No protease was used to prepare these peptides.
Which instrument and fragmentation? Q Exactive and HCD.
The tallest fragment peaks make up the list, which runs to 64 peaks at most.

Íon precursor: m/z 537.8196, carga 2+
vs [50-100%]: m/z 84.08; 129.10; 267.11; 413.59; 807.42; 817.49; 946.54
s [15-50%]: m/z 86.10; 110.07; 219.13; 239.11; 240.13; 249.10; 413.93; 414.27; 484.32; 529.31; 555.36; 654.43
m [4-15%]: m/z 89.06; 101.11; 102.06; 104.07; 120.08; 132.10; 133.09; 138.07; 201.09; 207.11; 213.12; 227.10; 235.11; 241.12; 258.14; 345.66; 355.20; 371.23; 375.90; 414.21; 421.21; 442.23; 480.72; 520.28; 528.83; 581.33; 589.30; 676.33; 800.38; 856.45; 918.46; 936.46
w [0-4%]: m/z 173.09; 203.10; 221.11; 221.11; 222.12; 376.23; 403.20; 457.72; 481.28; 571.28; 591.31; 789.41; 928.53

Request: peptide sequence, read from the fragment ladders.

At charge 2+, a precursor m/z of 537.8196 gives a neutral mass of 1073.625 Da.

The y-ion series, read from the C-terminus, with a start of 19.018 (water plus a proton):
y1 132.10: +113.08 = L/I
y? 484.32: +352.22 = a gap, not read here
y? 555.36: +71.04 = A
y? 654.43: +99.07 = V
y? 817.49: +163.06 = Y
y? 946.54: +129.05 = E
MH+ - last y ion: 128.09 = K

Take a proton (1.007) as the start and read the b series from the N-terminus:
b2 258.14: +257.13 = a mass that would fit A + W, or E + K, or R + T
b3 421.21: +163.07 = Y
b4 520.28: +99.07 = V
b5 591.31: +71.03 = A

Partial sequence: KEYVA{352.22}L. Any L could be I.

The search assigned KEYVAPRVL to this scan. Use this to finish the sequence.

PRV accounts for the 352.22 gap (calc. 352.222).
Peptide mass: 1073.623 Da (calculated).

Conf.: firm
Labelled peaks: imm K-NH3 = 84.08, y7 = 817.49, y8 = 946.54, b2-H2O = 240.13, y5 = 555.36, imm L/I = 86.10, y6 = 654.43, precursor-NH3^2 = 529.31, y4 = 484.32, b2 = 258.14, y1 = 132.10, a1 = 101.11, b3 = 421.21, b2-NH3 = 241.12, imm E = 102.06, b4 = 520.28, b3-H2O = 403.20, b5 = 591.31, y8-H2O = 928.53